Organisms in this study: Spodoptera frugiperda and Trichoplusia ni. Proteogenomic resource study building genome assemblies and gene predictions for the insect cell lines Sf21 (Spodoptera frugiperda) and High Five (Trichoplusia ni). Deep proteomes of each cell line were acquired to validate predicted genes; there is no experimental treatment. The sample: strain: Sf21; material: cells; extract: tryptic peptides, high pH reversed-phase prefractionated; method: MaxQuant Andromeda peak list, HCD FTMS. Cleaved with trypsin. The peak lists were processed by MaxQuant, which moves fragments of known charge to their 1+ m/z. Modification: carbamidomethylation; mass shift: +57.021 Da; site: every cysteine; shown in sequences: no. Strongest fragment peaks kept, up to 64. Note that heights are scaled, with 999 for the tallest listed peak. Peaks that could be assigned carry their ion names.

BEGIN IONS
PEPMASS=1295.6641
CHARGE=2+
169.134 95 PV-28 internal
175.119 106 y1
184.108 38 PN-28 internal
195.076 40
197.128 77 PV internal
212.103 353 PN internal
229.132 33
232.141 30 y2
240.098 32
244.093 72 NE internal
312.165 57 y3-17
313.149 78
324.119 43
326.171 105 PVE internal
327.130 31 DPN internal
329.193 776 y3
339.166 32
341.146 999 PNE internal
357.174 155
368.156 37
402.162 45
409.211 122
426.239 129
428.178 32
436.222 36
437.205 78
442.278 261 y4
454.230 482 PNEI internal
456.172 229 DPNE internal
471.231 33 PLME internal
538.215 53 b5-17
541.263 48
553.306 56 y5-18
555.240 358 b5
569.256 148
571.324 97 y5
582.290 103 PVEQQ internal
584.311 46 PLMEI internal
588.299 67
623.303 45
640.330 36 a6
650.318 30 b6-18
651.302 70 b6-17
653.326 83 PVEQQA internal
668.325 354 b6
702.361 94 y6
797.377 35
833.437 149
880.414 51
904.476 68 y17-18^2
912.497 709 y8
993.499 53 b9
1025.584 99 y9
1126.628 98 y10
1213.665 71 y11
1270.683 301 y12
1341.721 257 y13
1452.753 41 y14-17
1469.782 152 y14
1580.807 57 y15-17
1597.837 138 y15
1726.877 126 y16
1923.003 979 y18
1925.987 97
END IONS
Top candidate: VDPNEIPVEQQAGSTLPLMEIPGR (0.99)
Chemical formula: C112H184N30O38S
Calculated monoisotopic mass: 2589.3109 Da
Bonds covered: 17 of 23
Precursor neutral mass: 2589.314 Da